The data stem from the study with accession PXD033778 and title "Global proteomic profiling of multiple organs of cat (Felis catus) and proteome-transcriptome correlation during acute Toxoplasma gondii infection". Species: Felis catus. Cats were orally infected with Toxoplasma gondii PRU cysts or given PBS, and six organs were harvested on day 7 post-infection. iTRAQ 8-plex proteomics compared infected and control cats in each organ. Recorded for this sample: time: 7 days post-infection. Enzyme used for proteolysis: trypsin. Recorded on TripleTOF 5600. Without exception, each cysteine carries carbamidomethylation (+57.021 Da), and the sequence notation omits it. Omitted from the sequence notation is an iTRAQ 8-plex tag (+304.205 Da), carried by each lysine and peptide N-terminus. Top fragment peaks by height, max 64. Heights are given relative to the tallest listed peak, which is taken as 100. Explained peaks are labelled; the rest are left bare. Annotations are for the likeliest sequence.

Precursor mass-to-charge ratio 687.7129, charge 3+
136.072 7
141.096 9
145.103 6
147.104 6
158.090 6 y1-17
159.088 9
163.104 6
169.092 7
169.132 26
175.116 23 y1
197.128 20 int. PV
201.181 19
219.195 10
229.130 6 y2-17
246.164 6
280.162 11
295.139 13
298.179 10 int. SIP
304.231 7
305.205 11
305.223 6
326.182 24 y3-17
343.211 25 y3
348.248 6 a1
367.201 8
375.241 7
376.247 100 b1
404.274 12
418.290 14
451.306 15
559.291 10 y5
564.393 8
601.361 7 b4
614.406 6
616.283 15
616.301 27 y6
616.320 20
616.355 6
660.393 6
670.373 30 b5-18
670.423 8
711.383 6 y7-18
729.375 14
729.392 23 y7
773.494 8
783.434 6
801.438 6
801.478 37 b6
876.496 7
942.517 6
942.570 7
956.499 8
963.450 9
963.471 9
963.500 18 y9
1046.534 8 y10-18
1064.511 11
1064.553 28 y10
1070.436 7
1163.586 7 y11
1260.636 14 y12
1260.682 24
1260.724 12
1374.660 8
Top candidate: APAGSIPVTSFLGSEPAR (0.99)
Formula: C85[13C]7H149N24[15N]O28
Precursor mass error: -2.0 ppm
Matched intensity: 51%
Bonds covered: 11 of 17
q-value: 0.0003
Protein: Phytanoyl-CoA dioxygenase domain-containing protein 1 (PHYHD1, A0ABI8AJ49)
Organism: Felis catus
Order not fixed by the main ion series: P2-G4, S5-I6, S10-F11, S14-E15, P16-A17